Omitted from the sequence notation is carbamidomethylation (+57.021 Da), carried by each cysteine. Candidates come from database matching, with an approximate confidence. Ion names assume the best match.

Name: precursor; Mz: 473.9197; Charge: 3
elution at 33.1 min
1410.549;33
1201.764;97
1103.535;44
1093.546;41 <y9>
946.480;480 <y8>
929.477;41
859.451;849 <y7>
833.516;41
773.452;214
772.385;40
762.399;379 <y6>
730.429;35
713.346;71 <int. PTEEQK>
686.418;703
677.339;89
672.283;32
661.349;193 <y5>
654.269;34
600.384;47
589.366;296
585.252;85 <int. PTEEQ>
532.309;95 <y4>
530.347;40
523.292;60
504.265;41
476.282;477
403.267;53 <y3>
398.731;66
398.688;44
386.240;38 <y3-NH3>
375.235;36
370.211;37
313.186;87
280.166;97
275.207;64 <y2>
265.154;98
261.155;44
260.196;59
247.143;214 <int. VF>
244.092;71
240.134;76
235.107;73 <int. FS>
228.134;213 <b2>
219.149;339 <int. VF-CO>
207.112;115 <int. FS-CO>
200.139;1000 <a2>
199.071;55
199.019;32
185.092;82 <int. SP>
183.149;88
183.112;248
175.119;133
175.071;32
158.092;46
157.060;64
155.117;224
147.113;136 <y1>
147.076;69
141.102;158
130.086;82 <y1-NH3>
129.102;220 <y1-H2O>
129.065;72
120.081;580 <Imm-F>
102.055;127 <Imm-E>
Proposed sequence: NIVFSPTEEQKK
Match confidence: 99%
Close rivals: n/a
Modifications: none
Chemical formula: C63H102N16O21
Monoisotopic mass: 1418.7405 Da
Precursor error: -2.3 ppm
Matched intensity: 56%
Cleavages seen: 10 of 11
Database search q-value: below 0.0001
Source protein: Proliferation-associated protein 2G4, 38kDa (M24 family) (A0A3Q0KPU0)
Residues: 202-213
Species: Schistosoma mansoni
Precursor neutral mass: 1418.737 Da
Likely also present: SSSPLTISR [z=2] - b2 175.071, y1 175.119, y3 375.235, y4 476.282, y5 589.366, y6 686.418, y7 773.452

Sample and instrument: Derived from Schistosoma mansoni. Sample conditions: material: esophageal fragment of adult worm; time: adult, 45 days after mouse infection. Digestion of the proteins employed trypsin. Which instrument? Q Exactive HF.